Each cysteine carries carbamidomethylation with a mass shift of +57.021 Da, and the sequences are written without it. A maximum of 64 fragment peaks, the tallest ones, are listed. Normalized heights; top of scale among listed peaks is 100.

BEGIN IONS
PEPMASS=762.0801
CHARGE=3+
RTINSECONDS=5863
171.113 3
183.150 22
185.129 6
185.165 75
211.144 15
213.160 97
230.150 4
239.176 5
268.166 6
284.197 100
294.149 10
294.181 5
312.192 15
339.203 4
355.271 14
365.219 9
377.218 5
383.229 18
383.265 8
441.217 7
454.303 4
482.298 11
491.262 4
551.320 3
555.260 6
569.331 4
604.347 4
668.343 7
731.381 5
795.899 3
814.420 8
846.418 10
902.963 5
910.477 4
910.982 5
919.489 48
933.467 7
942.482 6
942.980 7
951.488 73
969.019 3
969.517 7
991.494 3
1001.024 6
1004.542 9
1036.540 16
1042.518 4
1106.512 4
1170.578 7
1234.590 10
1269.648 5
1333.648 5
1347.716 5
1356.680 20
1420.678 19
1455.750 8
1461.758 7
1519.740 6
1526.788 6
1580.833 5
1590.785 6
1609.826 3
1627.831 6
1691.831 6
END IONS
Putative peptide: VLAVPLTAVSVQDTTVLNFM(ox)K plus a sodium ion in place of a proton (+21.982 Da), site not determined 90%
Protein: Flagellar associated protein (CHLRE_02g081050v5, A0A2K3E0J7)
Species: Chlamydomonas reinhardtii
Labelled peaks: 171.11 is AV internal; 183.15 is PL-CO internal; 185.13 is LA internal; 185.17 is a2; 211.14 is PL internal; 213.16 is b2; 230.15 is y2-CH4SO; 268.17 is AVP internal; 284.20 is b3; 294.15 is y2; 294.18 is PLT-H2O internal; 312.19 is PLT internal; 355.27 is a4; 377.22 is y3-CH4SO; 383.23 is PLTA internal; 383.27 is b4; 441.22 is y3; 482.30 is PLTAV internal; 491.26 is y4-CH4SO; 555.26 is y4; 569.33 is PLTAVS internal; 604.35 is y5-CH4SO; 668.34 is y5; 795.90 is y14^2+; 814.42 is y15-CH4SO^2+; 846.42 is y15^2+; 902.96 is y16^2+; 919.49 is y17-CH4SO^2+; 942.48 is y17-H2O^2+; 942.98 is y17-NH3^2+; 951.49 is y17^2+; 969.02 is y18-CH4SO^2+; 969.52 is y8; 1001.02 is y18^2+; 1004.54 is y19-CH4SO^2+; 1036.54 is y19^2+; 1042.52 is y9-CH4SO; 1106.51 is y9; 1170.58 is y10-CH4SO; 1269.65 is y11-CH4SO; 1333.65 is y11; 1356.68 is y12-CH4SO; 1420.68 is y12; 1455.75 is y13-CH4SO; 1519.74 is y13; 1526.79 is y14-CH4SO; 1590.79 is y14; 1627.83 is y15-CH4SO; 1691.83 is y15

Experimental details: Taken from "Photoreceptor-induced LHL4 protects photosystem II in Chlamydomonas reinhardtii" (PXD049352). Origin (species): Chlamydomonas reinhardtii. The enzyme used for digestion was trypsin. Acquisition was done on Orbitrap Exploris 480.